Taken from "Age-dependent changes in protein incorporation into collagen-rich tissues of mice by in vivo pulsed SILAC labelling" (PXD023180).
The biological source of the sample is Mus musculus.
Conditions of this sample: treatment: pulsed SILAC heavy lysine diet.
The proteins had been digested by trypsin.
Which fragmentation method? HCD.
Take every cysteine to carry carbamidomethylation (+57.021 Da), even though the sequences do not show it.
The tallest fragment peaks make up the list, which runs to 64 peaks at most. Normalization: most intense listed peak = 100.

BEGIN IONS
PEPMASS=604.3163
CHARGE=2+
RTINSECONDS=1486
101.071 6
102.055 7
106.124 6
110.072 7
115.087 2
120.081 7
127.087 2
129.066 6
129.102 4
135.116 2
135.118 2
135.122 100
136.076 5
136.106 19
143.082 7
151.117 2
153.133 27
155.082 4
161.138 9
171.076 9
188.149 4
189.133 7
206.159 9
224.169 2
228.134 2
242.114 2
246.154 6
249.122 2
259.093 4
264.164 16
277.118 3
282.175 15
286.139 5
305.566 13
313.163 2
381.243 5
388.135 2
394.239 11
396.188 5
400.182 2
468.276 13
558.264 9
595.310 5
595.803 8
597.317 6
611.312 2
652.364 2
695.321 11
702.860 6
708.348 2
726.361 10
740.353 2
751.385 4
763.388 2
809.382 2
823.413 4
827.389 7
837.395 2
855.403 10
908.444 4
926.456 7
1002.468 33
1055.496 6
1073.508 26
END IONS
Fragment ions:
y1 153.133
y2 282.175
y3 381.243
y4 468.276
y5 597.317
y6 726.361
y7 855.403
y8 1002.468
y9 1073.508
b2 206.159
b5 611.312
b6 740.353
b7 827.389
b8 926.456
b9 1055.496
y1-H2O 135.122
y1-NH3 136.106
y2-H2O 264.164
y6-H2O 708.348
y7-H2O 837.395
b2-H2O 188.149
b2-NH3 189.133
b7-H2O 809.382
b8-H2O 908.444
precursor-H2O++ 595.310
precursor-NH3++ 595.803
int. FE-CO 249.122
int. EE 259.093
int. FE 277.118
int. EEE 388.135
E immonium 102.055
F immonium 120.081
Candidate peptides:
1. K[Label:13C(6)]AFEEESVEK[Label:13C(6)]: 99%
Molecular formula: C40[13C]12H82N12O20
Monoisotopic mass: 1206.6171 Da
Cleavages seen: 9 of 9
Protein's organism: Mus musculus